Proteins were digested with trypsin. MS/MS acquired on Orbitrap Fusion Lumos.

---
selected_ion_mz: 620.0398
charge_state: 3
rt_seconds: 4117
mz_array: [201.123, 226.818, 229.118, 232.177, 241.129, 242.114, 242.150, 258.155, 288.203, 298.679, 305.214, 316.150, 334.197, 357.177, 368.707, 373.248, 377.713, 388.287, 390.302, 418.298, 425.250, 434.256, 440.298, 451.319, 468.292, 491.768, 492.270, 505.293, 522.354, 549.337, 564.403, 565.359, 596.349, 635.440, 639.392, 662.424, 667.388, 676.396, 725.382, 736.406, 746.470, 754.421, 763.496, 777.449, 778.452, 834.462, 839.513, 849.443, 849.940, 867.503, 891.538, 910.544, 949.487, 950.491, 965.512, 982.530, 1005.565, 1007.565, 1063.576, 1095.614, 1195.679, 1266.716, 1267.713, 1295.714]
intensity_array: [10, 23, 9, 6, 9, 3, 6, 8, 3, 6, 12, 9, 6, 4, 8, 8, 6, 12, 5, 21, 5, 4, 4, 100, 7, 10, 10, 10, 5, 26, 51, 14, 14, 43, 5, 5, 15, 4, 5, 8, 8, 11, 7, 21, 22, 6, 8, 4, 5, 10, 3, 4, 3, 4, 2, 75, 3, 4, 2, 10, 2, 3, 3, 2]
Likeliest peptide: TRPIQASLDLQALK(+304.21)
Match confidence: 99%
Modifications: a TMTpro tag on K14; Formula: C76[13C]7H145N21[15N]2O24; Backbone bonds with an ion: 11 of 13; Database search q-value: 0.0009; Precursor neutral mass: 1857.098 Da
Peak annotations: 451.319: y1, 564.403: y2, 635.440: y3, 763.496: y4, 258.155: b2, 468.292: b4, 596.349: b5, 298.679: b5 2+, 667.388: b6, 334.197: b6 2+, 754.421: b7, 377.713: b7 2+, 867.503: b8, 434.256: b8 2+, 982.530: b9, 491.768: b9 2+, 1095.614: b10, 746.470: y4-NH3, 241.129: b2-NH3, 736.406: b7-H2O, 368.707: b7-H2O 2+, 425.250: b8-H2O 2+, 965.512: b9-NH3, 440.298: a4, 639.392: a6, 839.513: a8, 201.123: int(SL), 229.118: int(LD), 242.150: int(IQ), 316.150: int(SLD), 357.177: int(DLQ), 305.214: cleaved tag, 492.270: b9 2+ iso1